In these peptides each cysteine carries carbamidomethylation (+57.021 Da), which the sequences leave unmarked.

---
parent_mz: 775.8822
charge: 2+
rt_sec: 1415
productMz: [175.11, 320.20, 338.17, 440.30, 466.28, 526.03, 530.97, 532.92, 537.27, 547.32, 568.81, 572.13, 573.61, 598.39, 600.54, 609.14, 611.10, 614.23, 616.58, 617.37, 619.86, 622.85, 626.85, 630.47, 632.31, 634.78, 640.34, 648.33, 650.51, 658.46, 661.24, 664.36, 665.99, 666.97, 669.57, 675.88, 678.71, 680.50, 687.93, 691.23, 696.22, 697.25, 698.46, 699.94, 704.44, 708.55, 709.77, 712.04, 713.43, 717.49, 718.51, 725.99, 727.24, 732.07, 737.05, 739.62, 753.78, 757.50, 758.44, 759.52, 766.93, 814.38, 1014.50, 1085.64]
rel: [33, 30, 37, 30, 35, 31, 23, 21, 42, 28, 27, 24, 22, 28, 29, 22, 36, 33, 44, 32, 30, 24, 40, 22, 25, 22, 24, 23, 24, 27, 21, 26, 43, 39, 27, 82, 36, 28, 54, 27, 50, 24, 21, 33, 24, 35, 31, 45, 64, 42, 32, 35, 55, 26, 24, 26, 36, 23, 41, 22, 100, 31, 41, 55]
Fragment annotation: y1+ = 175.11 | b3-H2O+ = 320.20 | b3+ = 338.17 | b4+ = 466.28 | b10++ = 532.92 | b5+ = 537.27 | y5-H2O+ or y11-H2O++ = 598.39 | b6-H2O+ = 648.33 | y12++ = 675.88 | y6+ = 713.43 | parent-H2O++ = 766.93 | y7+ = 814.38 | y9+ = 1014.50 | y10+ = 1085.64
Ranked matches:
1. AEHQAEATPEQLAR, probability 0.99
Monoisotopic mass: 1549.7485 Da; Precursor mass error: +0.9 ppm; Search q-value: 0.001; Observed mass: 1549.750 Da

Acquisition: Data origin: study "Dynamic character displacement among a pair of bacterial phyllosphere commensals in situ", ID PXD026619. Organisms in this study: Rhizobium sp. Leaf68 and Sphingomonas sp. Leaf257. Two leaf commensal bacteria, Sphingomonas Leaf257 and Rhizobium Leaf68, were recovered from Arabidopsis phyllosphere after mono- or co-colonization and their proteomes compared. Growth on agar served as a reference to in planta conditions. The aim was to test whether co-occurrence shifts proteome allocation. The peptides come from proteins digested with trypsin. Spectra were recorded on Orbitrap Fusion using HCD fragmentation. Fragments were measured at unit resolution, so match them within 0.5 m/z.